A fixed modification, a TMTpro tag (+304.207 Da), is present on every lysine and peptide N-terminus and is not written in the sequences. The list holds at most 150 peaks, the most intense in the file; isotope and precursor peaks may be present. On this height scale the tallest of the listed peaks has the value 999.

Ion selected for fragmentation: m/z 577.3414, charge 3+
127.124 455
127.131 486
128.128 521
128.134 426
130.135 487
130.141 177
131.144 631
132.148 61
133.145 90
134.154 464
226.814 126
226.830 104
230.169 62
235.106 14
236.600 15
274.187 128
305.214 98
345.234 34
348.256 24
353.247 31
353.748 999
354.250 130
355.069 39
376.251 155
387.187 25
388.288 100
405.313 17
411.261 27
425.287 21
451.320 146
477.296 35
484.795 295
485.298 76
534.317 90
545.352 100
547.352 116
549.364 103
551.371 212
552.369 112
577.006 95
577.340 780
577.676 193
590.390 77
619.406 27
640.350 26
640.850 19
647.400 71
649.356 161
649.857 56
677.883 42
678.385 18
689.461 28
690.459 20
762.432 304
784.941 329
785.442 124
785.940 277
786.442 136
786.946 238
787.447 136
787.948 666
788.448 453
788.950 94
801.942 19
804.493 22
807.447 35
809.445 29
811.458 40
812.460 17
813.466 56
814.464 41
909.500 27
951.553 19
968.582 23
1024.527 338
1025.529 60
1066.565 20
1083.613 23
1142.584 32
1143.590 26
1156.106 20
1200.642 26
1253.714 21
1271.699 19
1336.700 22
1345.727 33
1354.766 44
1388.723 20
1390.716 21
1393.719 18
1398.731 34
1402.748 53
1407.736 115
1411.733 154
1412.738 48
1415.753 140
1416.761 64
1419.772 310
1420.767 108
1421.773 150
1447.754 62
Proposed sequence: ATGIDFDVRK 0.99
PTMs: only the fixed ones
Error: +0.2 ppm
Cleavages seen: 8 of 9
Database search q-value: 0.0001
Observed mass: 1729.002 Da
Fragment ions: 451.320 [y1], 353.748 [y3 2+], 411.261 [y4 2+], 968.582 [y5], 484.795 [y5 2+], 1083.613 [y6], 1253.714 [y8], 1354.766 [y9], 677.883 [y9 2+], 376.251 [b1], 477.296 [b2], 534.317 [b3], 647.400 [b4], 762.432 [b5], 909.500 [b6], 1024.527 [b7], 640.350 [b9 2+], 590.390 [y2-NH3], 689.461 [y3-NH3], 345.234 [y3-NH3 2+], 804.493 [y4-NH3], 951.553 [y5-NH3], 348.256 [a1], 619.406 [a4], 577.340 [precursor 3+], 387.187 [int. TGID], 305.214 [whole tag], 127.124 [reporter], 127.131 [reporter], 128.128 [reporter], 128.134 [reporter], 130.135 [reporter], 130.141 [reporter], 131.144 [reporter], 132.148 [reporter], 133.145 [reporter], 134.154 [reporter], 354.250 [y3 2+ M+1], 485.298 [y5 2+ M+1], 577.676 [precursor 3+ M+1], 640.850 [b9 2+ M+1], 678.385 [y9 2+ M+1], 690.459 [y3-NH3 M+1], 1025.529 [b7 M+1]

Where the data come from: Proteolysis was carried out with trypsin. Instrument used: Orbitrap Fusion Lumos.